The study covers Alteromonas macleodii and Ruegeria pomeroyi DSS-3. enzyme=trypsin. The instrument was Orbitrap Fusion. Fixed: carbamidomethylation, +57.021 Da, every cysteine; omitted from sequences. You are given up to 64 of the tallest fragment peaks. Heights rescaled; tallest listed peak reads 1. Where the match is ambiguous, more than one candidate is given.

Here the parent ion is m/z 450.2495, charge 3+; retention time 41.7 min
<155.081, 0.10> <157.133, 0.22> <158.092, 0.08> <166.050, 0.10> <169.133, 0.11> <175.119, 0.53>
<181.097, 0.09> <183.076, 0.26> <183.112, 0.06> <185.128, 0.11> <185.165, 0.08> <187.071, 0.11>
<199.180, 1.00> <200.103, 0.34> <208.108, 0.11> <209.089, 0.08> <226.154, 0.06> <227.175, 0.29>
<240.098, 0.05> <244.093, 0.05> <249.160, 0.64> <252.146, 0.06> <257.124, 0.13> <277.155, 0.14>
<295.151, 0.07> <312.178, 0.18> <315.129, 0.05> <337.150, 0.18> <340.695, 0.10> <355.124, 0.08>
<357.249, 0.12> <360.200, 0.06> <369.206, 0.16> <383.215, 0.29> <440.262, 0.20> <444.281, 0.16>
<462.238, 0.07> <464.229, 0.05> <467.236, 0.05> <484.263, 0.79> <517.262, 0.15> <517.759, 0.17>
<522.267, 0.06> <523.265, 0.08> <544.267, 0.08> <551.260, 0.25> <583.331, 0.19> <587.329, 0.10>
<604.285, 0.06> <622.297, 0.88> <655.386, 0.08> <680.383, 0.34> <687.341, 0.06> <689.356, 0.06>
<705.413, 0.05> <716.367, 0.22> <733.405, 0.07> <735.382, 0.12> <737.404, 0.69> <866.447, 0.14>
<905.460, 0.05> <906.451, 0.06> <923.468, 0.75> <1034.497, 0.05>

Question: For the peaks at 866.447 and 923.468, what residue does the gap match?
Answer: The residue matching the gap of 57.021 is glycine (G), residue mass 57.021.

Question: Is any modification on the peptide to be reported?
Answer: Nope.

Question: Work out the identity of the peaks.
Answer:
ion	m/z
internal-GP	155.08
internal-IA-CO	157.13
y1-NH3	158.09
y1	175.12
internal-IA	185.13
internal-GE	187.07
a2	199.18
internal-AQ	200.10
b2	227.18
internal-GEG	244.09
internal-AQG	257.12
y2-NH3	295.15
y2	312.18
internal-QGE	315.13
y6 2+	340.70
y7-H2O 2+	360.20
y7 2+	369.21
y3	383.22
y9 2+	462.24
y4-NH3	467.24
y4	484.26
y10-H2O 2+	517.26
y10-NH3 2+	517.76
y5	583.33
y6	680.38
y7	737.40
y8	866.45
y9-H2O	905.46
y9	923.47
y10-NH3	1034.50

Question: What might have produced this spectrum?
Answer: IIAQGEGPVTAHR
Est. probability: 0.99
Likely also present: YLASGTMR, charge 2, m/z 449.73; its peaks: b2 277.16, y4 464.23, y5 551.26, y6 622.30, y7 735.38